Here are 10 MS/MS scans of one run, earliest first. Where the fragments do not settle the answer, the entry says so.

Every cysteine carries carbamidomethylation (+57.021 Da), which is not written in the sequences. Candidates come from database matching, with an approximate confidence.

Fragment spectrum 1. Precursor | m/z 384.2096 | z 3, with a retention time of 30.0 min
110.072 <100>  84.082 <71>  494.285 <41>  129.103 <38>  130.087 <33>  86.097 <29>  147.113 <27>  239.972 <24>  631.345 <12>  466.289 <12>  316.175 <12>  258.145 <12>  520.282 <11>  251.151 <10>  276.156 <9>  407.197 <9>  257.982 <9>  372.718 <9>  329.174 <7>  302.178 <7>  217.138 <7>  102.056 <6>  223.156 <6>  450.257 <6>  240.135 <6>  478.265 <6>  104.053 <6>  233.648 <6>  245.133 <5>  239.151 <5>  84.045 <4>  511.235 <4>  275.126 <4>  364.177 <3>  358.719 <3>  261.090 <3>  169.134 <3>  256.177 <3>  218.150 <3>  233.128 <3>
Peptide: VRTHHLMEK (99%)
Interpreted peaks:
110.072 → Imm-H
84.082 → Imm-K-NH3
494.285 → b4
129.103 → y1-H2O
130.087 → y1-NH3
86.097 → Imm-L/I
147.113 → y1
631.345 → b5
466.289 → a4
316.175 → b5 2+
258.145 → y2-H2O
520.282 → y4
251.151 → internal-HL
276.156 → y2
407.197 → y3
372.718 → b6 2+
329.174 → y5 2+
217.138 → internal-LM-CO
102.056 → Imm-E
223.156 → internal-HL-CO
104.053 → Imm-M
245.133 → internal-LM
239.151 → b2-NH3
84.045 → Imm-E-H2O
511.235 → internal-HLME
275.126 → internal-HH
261.090 → internal-ME
256.177 → b2

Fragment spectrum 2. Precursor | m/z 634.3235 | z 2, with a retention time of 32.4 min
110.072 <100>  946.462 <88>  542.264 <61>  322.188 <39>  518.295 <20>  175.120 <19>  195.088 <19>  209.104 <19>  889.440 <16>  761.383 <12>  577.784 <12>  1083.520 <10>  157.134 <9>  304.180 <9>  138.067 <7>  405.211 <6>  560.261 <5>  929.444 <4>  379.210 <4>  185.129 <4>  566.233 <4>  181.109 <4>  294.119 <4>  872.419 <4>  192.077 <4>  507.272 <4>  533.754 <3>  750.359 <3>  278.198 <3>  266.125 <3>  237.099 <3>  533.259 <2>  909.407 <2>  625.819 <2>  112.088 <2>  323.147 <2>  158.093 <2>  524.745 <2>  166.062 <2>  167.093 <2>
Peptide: IAHGQQDLTER (99%)
Interpreted peaks:
110.072 → Imm-H
946.462 → y8
542.264 → y9 2+
322.188 → b3
518.295 → y4
175.120 → y1
195.088 → internal-HG
209.104 → internal-AH
889.440 → y7
761.383 → y6
577.784 → y10 2+
1083.520 → y9
157.134 → a2
304.180 → b3-H2O
405.211 → y3
929.444 → y8-NH3
379.210 → b4
185.129 → b2
181.109 → internal-AH-CO
872.419 → y7-NH3
507.272 → b5
533.754 → y9-NH3 2+
750.359 → b7
266.125 → internal-AHG
533.259 → y9-H2O 2+
112.088 → Imm-R-NH3
323.147 → internal-HGQ
158.093 → y1-NH3
167.093 → internal-HG-CO

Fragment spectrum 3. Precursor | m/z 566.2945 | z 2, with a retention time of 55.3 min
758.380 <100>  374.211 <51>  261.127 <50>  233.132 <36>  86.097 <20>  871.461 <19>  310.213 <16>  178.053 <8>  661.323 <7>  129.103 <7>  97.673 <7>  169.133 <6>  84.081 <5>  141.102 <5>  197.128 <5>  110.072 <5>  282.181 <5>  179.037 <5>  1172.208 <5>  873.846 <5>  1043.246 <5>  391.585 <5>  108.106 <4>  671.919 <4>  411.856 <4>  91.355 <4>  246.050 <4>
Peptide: M[Oxidation]LLPSSQSPR (90%)
Interpreted peaks:
758.380 → y7
374.211 → b3
261.127 → b2
233.132 → a2
86.097 → Imm-L/I
871.461 → y8
310.213 → b3-CH4SO
661.323 → y6
197.128 → b2-CH4SO

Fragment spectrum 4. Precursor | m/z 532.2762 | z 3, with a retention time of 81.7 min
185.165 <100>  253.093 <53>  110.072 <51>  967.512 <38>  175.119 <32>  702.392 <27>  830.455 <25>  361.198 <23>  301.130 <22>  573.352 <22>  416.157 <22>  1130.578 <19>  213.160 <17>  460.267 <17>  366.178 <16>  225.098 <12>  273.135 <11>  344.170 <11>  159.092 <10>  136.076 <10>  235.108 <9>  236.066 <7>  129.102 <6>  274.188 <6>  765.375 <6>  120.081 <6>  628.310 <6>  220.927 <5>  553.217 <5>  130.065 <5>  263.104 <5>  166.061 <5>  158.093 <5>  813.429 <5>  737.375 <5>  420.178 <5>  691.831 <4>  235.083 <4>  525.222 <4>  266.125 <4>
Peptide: VIDHYHQELVWR (99%)
Interpreted peaks:
185.165 → a2
253.093 → internal-DH
110.072 → Imm-H
967.512 → y7
175.119 → y1
702.392 → y5
830.455 → y6
361.198 → y2
301.130 → internal-HY
573.352 → y4
416.157 → internal-DHY
1130.578 → y8
213.160 → b2
460.267 → y3
366.178 → internal-IDH
225.098 → internal-DH-CO
273.135 → internal-HY-CO
344.170 → y2-NH3
159.092 → Imm-W
136.076 → Imm-Y
765.375 → b6
628.310 → b5
553.217 → internal-DHYH
158.093 → y1-NH3
813.429 → y6-NH3
737.375 → a6
691.831 → y10 2+
266.125 → internal-HQ

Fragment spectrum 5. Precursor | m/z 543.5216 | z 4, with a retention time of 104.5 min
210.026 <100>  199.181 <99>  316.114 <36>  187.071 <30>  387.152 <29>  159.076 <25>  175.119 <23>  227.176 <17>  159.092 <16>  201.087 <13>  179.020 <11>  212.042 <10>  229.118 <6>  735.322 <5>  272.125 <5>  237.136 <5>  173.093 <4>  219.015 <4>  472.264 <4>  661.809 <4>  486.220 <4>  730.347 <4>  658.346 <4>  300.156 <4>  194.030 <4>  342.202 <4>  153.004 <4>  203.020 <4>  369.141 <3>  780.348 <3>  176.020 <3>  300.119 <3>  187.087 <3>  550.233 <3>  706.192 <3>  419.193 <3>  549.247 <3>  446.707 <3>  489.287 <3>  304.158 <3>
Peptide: LIDAEAVHGDEQAFWSARR (90%)
Interpreted peaks:
199.181 → a2
316.114 → internal-DAE
387.152 → internal-DAEA
175.119 → y1
227.176 → b2
159.092 → Imm-W
272.125 → internal-AEA
472.264 → y4-NH3
661.809 → y11 2+
730.347 → y12 2+
658.346 → y5-NH3
300.156 → internal-IDA
342.202 → b3
489.287 → y4

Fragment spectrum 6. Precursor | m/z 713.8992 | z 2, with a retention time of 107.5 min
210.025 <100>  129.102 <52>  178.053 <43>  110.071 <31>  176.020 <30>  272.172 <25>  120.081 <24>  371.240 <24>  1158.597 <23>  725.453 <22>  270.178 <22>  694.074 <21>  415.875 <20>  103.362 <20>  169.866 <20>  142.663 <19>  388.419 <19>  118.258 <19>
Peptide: GVLTTDDAALVVPR (90%)
Interpreted peaks:
129.102 → a2
272.172 → y2
371.240 → y3
725.453 → y7
270.178 → b3

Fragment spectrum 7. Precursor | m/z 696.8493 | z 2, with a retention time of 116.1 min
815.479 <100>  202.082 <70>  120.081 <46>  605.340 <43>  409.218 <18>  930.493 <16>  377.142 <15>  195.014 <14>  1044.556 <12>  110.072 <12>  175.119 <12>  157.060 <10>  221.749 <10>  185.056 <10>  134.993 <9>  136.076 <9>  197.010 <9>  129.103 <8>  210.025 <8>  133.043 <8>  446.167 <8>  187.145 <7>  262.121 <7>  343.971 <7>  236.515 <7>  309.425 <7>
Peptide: SNFNDPLPVSFR (99%)
Interpreted peaks:
815.479 → y7
202.082 → b2
120.081 → Imm-F
605.340 → y5
409.218 → y3
1044.556 → y9
175.119 → y1
185.056 → b2-NH3
446.167 → b4-NH3
262.121 → internal-NF

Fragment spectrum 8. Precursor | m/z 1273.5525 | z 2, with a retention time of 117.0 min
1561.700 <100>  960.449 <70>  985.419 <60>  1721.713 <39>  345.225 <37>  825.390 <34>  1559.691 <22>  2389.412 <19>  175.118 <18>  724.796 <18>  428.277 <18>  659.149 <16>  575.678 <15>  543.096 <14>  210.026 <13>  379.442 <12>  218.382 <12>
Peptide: ITEWSAHCPSCAWPANMSDIGR (60%)
Interpreted peaks:
1561.700 → y14
960.449 → y9
985.419 → b8
1721.713 → y15
345.225 → y3
825.390 → b7
175.118 → y1

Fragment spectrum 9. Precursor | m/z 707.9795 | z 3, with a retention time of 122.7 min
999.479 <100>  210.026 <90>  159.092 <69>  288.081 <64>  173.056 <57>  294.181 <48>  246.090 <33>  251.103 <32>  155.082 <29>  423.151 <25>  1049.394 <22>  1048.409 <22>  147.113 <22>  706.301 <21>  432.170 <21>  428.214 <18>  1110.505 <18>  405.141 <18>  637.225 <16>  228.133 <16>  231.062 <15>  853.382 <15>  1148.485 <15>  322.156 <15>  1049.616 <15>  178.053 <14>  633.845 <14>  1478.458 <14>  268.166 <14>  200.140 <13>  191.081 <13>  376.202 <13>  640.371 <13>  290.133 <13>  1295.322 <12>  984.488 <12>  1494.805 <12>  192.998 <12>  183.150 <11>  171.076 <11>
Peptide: GDDYWMNLQPSDKYDFK (90%)
Interpreted peaks:
999.479 → y8
159.092 → Imm-W
288.081 → b3
173.056 → b2
294.181 → y2
147.113 → y1
706.301 → internal-PSDKYD
432.170 → internal-WMN
428.214 → internal-PSDK
1110.505 → y9-NH3
637.225 → b5

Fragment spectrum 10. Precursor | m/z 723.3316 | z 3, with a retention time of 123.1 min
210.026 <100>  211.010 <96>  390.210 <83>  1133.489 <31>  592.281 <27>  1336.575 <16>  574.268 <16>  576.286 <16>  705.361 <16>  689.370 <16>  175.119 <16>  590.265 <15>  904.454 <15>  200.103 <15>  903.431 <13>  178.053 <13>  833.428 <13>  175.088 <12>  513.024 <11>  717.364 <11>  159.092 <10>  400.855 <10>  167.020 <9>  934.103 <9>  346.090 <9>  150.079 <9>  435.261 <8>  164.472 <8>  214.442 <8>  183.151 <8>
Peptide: FGRENLADDDM[Oxidation]AQLWGTGR (60%); alternatively FGRENLADDDMAQLW[Oxidation]GTGR (30%)
Interpreted peaks, assuming the first:
390.210 → y4
1133.489 → b10
576.286 → y5
689.370 → y6
175.119 → y1
903.431 → b8
717.364 → b6
159.092 → Imm-W
346.090 → internal-DDD

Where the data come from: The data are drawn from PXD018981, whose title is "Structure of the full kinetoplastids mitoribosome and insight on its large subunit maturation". The study covers Leishmania tarentolae and Trypanosoma cruzi cruzi. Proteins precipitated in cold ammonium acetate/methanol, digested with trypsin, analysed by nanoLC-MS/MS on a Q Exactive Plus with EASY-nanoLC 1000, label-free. Proteins were subjected to digestion with trypsin.